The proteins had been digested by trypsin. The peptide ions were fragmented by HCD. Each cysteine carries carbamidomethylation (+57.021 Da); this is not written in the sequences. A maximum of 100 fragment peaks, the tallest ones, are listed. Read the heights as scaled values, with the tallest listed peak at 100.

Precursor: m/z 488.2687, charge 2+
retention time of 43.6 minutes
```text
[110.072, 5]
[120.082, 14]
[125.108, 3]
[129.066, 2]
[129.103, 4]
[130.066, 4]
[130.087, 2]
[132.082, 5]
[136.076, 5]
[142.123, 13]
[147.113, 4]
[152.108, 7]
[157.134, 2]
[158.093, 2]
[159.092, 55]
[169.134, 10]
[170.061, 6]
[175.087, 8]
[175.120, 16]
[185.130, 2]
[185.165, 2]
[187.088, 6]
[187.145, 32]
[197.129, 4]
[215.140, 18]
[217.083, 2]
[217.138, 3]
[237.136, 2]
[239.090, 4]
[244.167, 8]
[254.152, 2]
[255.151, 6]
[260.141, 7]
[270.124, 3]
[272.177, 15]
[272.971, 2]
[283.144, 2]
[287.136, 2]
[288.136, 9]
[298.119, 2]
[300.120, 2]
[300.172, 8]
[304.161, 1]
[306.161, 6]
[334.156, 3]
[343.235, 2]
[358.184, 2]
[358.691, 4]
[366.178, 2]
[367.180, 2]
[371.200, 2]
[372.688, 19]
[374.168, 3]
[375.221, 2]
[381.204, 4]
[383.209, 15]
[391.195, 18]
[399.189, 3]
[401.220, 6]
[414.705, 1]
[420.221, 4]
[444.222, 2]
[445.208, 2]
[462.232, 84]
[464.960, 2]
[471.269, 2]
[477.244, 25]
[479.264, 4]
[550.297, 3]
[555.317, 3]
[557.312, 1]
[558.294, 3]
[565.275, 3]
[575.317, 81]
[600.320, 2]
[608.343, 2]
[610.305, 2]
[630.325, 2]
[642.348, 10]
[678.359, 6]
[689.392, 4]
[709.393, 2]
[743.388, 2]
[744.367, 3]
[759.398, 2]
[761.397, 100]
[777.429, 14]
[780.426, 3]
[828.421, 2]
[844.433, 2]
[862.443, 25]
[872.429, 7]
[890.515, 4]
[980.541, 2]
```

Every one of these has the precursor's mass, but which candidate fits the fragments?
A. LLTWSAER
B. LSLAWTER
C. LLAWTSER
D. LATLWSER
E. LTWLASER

E.

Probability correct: 0.99
Fragment annotation: 157.134 [int(LA-CO)]; 158.093 [y1-NH3]; 159.092 [Imm-W]; 175.120 [y1]; 185.130 [int(LA)]; 187.145 [a2]; 197.129 [b2-H2O]; 215.140 [b2]; 217.083 [int(SE)]; 260.141 [int(TW-CO)]; 270.124 [int(TW-H2O)]; 272.177 [int(WL-CO)]; 287.136 [y2-NH3]; 288.136 [int(TW)]; 300.172 [int(WL)]; 304.161 [y2]; 372.688 [y6-NH3 2+]; 374.168 [y3-NH3]; 381.204 [y6 2+]; 383.209 [b3-H2O]; 391.195 [y3]; 401.220 [b3]; 444.222 [y4-H2O]; 445.208 [y4-NH3]; 462.232 [y4]; 479.264 [precursor-H2O 2+]; 557.312 [y5-H2O]; 558.294 [y5-NH3]; 575.317 [y5]; 743.388 [y6-H2O]; 744.367 [y6-NH3]; 761.397 [y6]; 844.433 [y7-H2O]; 862.443 [y7]